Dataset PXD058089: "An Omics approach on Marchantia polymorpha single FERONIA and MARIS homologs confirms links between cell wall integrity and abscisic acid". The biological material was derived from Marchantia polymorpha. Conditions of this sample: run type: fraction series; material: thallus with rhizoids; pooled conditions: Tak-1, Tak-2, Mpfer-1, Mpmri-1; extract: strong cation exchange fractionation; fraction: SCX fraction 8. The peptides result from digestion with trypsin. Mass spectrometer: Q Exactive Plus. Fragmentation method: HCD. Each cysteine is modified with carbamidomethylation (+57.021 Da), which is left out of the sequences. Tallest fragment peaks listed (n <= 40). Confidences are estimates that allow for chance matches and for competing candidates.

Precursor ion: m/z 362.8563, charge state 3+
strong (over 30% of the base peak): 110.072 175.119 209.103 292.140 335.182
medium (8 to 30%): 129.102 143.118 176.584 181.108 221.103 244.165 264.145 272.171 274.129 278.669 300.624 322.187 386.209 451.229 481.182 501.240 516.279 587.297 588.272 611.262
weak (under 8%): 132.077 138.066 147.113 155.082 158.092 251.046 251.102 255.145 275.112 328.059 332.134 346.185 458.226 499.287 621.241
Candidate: KAGELSDNPR (prob. 99%)
Modified residues: none
Theoretical neutral mass: 1085.5465 Da
Precursor error: +0.5 ppm
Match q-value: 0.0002
Observed mass: 1085.547 Da
Order not fixed by the main ion series: K1-L5, D7-N8
Peak annotations:
175.119 y1
272.171 y2
501.240 y4
588.272 y5
158.092 y1-NH3
499.287 b5
255.145 y2-NH3